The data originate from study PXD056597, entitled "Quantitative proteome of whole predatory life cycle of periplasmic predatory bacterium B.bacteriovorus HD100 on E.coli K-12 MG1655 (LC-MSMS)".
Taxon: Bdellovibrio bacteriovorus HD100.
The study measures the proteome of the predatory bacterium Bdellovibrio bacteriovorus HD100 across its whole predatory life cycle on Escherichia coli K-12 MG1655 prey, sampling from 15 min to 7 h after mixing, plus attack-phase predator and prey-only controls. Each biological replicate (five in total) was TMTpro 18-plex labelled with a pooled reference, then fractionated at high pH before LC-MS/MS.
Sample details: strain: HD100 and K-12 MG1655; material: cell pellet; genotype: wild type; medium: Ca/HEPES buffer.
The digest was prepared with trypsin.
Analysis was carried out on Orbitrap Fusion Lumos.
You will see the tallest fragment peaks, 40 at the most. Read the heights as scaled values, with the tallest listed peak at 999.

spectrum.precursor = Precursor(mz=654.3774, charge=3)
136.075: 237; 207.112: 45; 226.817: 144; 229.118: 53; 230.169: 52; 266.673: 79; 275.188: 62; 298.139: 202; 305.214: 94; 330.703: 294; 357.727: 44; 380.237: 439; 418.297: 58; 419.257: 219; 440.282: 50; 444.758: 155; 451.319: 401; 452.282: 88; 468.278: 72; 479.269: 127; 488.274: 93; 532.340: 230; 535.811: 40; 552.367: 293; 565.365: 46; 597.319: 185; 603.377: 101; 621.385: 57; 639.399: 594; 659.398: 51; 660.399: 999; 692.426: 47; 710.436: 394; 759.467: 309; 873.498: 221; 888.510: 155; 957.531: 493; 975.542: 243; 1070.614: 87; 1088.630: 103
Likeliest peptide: (tmtpro)-NLQVESLYASTK(tmtpro)
Estimated confidence: very high
PTMs: a TMTpro tag on the N-terminus and a TMTpro tag on K12
Theoretical neutral mass: 1960.1126 Da
Error: -1.2 ppm
Explained intensity: 68%
Cleavages seen: 11 of 11
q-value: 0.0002
From protein: FecR protein domain-containing protein (Bd2101, Q6MLB3)
Precursor neutral mass: 1960.110 Da
Residues whose order the peaks leave open: none
Assigned peaks: 136.075 imm Y | 229.118 VE internal | 305.214 tag ion | 419.257 b1 | 451.319 y1 | 532.340 b2 | 552.367 y2 | 621.385 y3-H2O | 639.399 y3 | 660.399 b3 | 692.426 y4-H2O | 710.436 y4 | 759.467 b4 | 873.498 y5 | 888.510 b5 | 957.531 b6-H2O | 975.542 b6 | 1070.614 b7-H2O | 1088.630 b7